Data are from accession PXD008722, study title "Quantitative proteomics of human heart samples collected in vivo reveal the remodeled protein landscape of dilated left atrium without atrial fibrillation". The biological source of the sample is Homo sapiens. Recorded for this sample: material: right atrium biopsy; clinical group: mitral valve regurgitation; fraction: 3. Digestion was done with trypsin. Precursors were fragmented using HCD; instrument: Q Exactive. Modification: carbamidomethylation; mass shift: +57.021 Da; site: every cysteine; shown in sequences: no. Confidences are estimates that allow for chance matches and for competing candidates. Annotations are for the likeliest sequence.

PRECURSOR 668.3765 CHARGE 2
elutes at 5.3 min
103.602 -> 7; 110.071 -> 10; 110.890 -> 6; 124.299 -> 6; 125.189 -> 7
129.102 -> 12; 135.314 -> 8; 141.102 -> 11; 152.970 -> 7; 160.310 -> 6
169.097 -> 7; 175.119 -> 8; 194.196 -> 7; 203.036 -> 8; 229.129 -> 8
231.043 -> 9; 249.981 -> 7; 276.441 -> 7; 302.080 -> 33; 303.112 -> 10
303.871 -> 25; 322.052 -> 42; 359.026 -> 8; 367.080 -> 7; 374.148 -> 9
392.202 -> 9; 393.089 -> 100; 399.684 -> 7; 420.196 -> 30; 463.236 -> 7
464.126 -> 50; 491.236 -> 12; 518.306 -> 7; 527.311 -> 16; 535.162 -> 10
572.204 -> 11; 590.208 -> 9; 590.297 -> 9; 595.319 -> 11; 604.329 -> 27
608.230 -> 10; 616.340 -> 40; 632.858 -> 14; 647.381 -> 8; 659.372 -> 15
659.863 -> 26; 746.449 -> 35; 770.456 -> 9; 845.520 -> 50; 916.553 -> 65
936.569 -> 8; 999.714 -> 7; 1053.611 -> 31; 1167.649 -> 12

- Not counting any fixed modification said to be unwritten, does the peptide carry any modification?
  Nope.

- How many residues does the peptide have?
  The peptide has 12 residues.

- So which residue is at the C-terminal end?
  Lysine [K].

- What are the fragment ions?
  110.071 [H immonium] | 129.102 [y(1)-18] | 141.102 [a(2)] | 169.097 [b(2)] | 392.202 [a(4)] | 420.196 [b(4)] | 463.236 [a(5)] | 491.236 [b(5)] | 518.306 [y(9)-18(2+)] | 527.311 [y(9)(2+)] | 590.297 [b(6)] | 595.319 [b(11)(2+)] | 632.858 [y(11)(2+)] | 647.381 [y(5)] | 659.372 [parent-18(2+)] | 659.863 [parent-17(2+)] | 746.449 [y(6)] | 845.520 [y(7)] | 916.553 [y(8)] | 1053.611 [y(9)] | 1167.649 [y(10)]

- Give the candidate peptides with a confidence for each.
  1) APNHAVVTRKDK	very high